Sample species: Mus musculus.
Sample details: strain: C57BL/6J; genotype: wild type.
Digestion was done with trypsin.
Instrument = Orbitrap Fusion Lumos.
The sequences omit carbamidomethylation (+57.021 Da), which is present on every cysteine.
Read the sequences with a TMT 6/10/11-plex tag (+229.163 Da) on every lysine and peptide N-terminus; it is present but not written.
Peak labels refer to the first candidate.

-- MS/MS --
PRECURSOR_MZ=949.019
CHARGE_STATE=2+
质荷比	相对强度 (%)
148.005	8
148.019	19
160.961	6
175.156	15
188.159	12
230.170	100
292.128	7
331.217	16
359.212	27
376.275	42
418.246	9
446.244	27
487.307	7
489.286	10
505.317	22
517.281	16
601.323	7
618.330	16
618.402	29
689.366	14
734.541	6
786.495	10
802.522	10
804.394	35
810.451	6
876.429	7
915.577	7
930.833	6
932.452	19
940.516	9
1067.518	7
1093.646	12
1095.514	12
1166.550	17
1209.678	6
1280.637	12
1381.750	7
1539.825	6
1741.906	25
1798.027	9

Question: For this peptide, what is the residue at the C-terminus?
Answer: Lysine, K.

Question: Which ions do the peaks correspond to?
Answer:
230.170: whole tag
292.128: internal AGY
331.217: a1
359.212: b1
376.275: y1
418.246: a2
446.244: b2
487.307: y2-H2O
489.286: a3
505.317: y2
517.281: b3
618.330: b4
618.402: y3
689.366: b5
802.522: y5
804.394: b6
932.452: b8
1067.518: a9
1093.646: y8
1095.514: b9
1166.550: b10

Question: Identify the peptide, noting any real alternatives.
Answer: ESATADAGYAILEK
Estimated probability: 0.99
Runners-up: none

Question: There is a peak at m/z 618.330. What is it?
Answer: What appears at m/z 618.330 is b4, namely the first 4 residues (ESAT), charge 1+.

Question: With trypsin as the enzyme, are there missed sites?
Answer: No.

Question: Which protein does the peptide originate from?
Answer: RNA-binding protein 10 (Rbm10, Q99KG3), residues 686 to 699.

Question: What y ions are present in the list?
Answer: y1, y2, y3, y5 and y8.